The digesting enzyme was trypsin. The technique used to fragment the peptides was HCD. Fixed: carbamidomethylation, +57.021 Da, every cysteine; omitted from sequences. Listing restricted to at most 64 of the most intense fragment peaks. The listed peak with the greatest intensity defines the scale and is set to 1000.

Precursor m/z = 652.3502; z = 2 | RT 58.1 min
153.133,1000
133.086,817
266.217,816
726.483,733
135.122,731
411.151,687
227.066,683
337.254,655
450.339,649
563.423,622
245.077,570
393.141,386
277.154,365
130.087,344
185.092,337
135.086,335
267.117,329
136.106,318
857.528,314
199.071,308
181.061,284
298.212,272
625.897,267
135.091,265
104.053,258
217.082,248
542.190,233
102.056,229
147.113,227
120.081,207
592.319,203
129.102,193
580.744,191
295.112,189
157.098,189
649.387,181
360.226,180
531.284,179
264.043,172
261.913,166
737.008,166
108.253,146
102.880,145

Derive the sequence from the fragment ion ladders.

With a charge of 2+, the precursor at m/z 652.3502 amounts to 1302.686 Da as a neutral molecule.

The y series goes from the C-terminus, and its starting value is water plus a proton (19.018):
y1 153.133: +134.115 = K(+6.02)
y2 266.217: +113.084 = L/I
y3 337.254: +71.037 = A
y4 450.339: +113.085 = L/I
y5 563.423: +113.084 = L/I
y6 726.483: +163.060 = Y
y7 857.528: +131.045 = M
Remaining mass between the last y ion and MH+: 446.17 = a gap that this step does not resolve

These singly charged ions give only part of the sequence: (446.17 Da)MYLLALK[Label:13C(6)]. L stands for leucine or isoleucine, which have the same mass.

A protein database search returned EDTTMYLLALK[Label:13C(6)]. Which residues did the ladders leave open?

446.17 Da is EDTT, whose residues add up to 446.165.
Total: 1302.684 Da calculated, 1302.686 Da from the precursor.

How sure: 0.99
Peak annotations: {"153.133": "y1", "266.217": "y2", "337.254": "y3", "450.339": "y4", "563.423": "y5", "726.483": "y6", "857.528": "y7", "245.077": "b2", "135.122": "y1-18", "136.106": "y1-17", "227.066": "b2-18", "102.056": "a1", "217.082": "a2", "267.117": "int MY-28", "277.154": "int YL", "295.112": "int MY", "298.212": "int LLA", "104.053": "immonium M"}